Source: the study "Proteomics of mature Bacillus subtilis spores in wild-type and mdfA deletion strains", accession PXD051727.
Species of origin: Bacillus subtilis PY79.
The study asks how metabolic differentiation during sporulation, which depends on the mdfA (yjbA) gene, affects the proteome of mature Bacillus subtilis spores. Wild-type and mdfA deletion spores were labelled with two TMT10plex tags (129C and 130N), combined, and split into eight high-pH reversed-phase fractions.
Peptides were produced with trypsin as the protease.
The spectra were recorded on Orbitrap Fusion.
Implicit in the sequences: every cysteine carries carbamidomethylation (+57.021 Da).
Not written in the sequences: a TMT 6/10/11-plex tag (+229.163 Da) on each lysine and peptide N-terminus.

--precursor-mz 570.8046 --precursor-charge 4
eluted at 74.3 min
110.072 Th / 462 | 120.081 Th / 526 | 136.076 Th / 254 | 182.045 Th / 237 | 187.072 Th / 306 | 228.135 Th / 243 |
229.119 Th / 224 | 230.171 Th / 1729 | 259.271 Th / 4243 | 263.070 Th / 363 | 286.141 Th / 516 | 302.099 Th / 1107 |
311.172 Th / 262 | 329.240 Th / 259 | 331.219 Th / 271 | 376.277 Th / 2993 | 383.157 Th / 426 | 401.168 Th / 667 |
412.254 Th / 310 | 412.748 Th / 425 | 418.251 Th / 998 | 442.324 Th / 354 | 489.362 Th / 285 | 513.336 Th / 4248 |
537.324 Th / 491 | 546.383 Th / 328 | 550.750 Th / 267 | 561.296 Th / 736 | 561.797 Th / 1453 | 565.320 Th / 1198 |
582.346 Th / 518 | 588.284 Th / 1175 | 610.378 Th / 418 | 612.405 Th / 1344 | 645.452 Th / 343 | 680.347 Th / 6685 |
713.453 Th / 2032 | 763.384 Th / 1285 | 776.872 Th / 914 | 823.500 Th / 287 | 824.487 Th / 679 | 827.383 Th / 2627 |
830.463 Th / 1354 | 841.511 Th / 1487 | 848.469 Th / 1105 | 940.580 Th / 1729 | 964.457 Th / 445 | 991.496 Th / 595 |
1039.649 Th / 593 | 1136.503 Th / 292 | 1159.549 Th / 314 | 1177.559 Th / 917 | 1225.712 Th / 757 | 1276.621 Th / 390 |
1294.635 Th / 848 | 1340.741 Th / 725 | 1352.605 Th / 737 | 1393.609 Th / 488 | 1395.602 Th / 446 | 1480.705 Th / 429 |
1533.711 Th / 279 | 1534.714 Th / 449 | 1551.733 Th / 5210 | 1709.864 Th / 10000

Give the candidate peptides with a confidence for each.
TSFDM(ox)IDGEVVQTVHK
How sure: 0.99
Other candidates: none

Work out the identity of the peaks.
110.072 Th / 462 imm H | 120.081 Th / 526 imm F | 136.076 Th / 254 none | 182.045 Th / 237 none | 187.072 Th / 306 int GE | 228.135 Th / 243 int VQ |
229.119 Th / 224 int ID | 230.171 Th / 1729 intact tag | 259.271 Th / 4243 none | 263.070 Th / 363 int DM(ox) | 286.141 Th / 516 int IDG | 302.099 Th / 1107 int DGE |
311.172 Th / 262 none | 329.240 Th / 259 none | 331.219 Th / 271 b1 | 376.277 Th / 2993 y1 | 383.157 Th / 426 none | 401.168 Th / 667 int DGEV |
412.254 Th / 310 y5-H2O^2 | 412.748 Th / 425 y5-NH3^2 | 418.251 Th / 998 b2 | 442.324 Th / 354 none | 489.362 Th / 285 none | 513.336 Th / 4248 y2 |
537.324 Th / 491 a3 | 546.383 Th / 328 none | 550.750 Th / 267 none | 561.296 Th / 736 none | 561.797 Th / 1453 none | 565.320 Th / 1198 b3 |
582.346 Th / 518 none | 588.284 Th / 1175 none | 610.378 Th / 418 none | 612.405 Th / 1344 y3 | 645.452 Th / 343 none | 680.347 Th / 6685 b4 |
713.453 Th / 2032 y4 | 763.384 Th / 1285 b5-CH4SO | 776.872 Th / 914 none | 823.500 Th / 287 y5-H2O | 824.487 Th / 679 y5-NH3 | 827.383 Th / 2627 b5 |
830.463 Th / 1354 none | 841.511 Th / 1487 y5 | 848.469 Th / 1105 none | 940.580 Th / 1729 y6 | 964.457 Th / 445 none | 991.496 Th / 595 b7-CH4SO |
1039.649 Th / 593 y7 | 1136.503 Th / 292 none | 1159.549 Th / 314 none | 1177.559 Th / 917 b9-CH4SO | 1225.712 Th / 757 y9 | 1276.621 Th / 390 b10-CH4SO |
1294.635 Th / 848 none | 1340.741 Th / 725 y10 | 1352.605 Th / 737 none | 1393.609 Th / 488 none | 1395.602 Th / 446 none | 1480.705 Th / 429 none |
1533.711 Th / 279 none | 1534.714 Th / 449 none | 1551.733 Th / 5210 none | 1709.864 Th / 10000 none